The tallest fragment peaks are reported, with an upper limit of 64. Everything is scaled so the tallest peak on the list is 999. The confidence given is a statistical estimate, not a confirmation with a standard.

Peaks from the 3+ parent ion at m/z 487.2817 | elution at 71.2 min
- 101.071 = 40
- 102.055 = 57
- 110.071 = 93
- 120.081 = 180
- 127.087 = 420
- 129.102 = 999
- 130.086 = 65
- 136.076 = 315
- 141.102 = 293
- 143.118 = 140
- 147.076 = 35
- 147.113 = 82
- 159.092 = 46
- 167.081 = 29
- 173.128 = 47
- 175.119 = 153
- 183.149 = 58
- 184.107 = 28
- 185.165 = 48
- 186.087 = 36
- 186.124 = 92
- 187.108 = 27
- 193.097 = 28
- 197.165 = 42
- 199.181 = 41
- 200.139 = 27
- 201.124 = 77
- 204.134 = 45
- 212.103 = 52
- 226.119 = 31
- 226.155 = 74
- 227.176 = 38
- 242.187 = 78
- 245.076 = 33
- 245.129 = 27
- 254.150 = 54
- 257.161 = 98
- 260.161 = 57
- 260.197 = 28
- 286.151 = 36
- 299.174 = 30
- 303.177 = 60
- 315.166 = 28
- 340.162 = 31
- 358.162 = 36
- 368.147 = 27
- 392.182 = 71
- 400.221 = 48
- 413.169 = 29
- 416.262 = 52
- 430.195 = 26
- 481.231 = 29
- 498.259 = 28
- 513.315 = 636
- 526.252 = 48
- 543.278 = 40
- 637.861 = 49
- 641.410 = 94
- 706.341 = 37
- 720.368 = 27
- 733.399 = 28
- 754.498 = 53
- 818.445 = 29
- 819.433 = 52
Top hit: (cam)-KEDLYLKPIQR (75%); else KE(cam)DLYLKPIQR (5%); else other (20%)
Positional isomers that this scan does not fully resolve.
From protein: Elongation factor 2 (EEF2, P13639)
Position in protein: 439-449
Precursor neutral mass: 1458.823 Da
Assignments (first sequence):
101.071: imm(Q)
102.055: imm(E)
136.076: imm(Y)
175.119: y1
186.124: b1
257.161: y4++
286.151: y2-NH3
303.177: y2
315.166: b2
358.162: internal EDL
392.182: internal DLY
413.169: b3-NH3
416.262: y3
430.195: b3
513.315: y4
526.252: b4-NH3
543.278: b4
637.861: y10++
641.410: y5
706.341: b5
754.498: y6
819.433: b6

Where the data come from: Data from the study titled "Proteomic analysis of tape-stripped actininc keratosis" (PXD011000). Sample source (organism): Homo sapiens. Conditions of this sample: material: skin stratum corneum (tape strip); clinical group: actinic keratosis lesion. Digest: trypsin. Instrument: Q Exactive; fragmentation: HCD.